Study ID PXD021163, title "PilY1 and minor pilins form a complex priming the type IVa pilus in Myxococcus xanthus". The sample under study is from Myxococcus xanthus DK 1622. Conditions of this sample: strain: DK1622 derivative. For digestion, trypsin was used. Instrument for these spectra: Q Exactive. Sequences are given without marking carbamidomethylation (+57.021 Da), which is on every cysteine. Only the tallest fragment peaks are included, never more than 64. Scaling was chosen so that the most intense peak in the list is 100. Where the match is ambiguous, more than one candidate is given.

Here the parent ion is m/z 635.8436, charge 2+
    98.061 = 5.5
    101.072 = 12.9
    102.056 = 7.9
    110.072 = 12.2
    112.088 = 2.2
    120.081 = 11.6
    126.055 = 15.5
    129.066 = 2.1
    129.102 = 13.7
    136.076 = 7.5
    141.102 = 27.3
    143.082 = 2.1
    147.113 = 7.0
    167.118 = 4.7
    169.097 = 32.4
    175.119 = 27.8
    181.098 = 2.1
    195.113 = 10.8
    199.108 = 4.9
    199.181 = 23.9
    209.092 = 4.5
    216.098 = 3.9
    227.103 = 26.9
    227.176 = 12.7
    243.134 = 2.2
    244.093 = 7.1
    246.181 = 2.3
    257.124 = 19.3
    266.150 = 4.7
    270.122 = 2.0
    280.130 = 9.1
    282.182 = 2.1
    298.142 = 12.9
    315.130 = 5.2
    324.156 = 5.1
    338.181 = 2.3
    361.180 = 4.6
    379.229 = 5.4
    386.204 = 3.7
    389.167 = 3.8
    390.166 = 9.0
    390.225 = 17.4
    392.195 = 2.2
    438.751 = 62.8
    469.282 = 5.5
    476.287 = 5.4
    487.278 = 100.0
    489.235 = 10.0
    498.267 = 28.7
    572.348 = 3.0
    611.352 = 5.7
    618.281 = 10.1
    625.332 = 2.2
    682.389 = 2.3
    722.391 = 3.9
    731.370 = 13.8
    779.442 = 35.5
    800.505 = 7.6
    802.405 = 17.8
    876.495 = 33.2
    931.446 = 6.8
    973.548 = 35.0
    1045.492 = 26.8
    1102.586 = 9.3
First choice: APEPPPALPPER
Estimated probability: 99%
Calculated monoisotopic mass: 1269.6717 Da
Mass error: +0.7 ppm
Intensity explained: 63%
Cleavages seen: 8 of 11
Protein: DUF2760 domain-containing protein (MXAN_5321, Q1D1K2)
Species: Myxococcus xanthus
Observed mass: 1269.673 Da
Order not fixed by the main ion series: A1-P2, P9-E11
Labelled peaks: 102.056 [imm. E], 112.088 [imm. R-NH3], 141.102 [a_2], 167.118 [int PP-CO], 169.097 [b_2], 175.119 [y_1], 195.113 [int PP], 199.108 [int PE-CO], 209.092 [int PE-H2O], 227.103 [int PE], 266.150 [int PPA], 280.130 [b_3-H2O], 282.182 [int PAL], 298.142 [b_3], 324.156 [int PEP], 390.225 [y_7(2+)], 438.751 [y_8(2+)], 476.287 [int PPPAL], 487.278 [y_9(2+)], 498.267 [y_4], 611.352 [y_5], 682.389 [y_6], 779.442 [y_7], 876.495 [y_8], 973.548 [y_9], 1102.586 [y_10]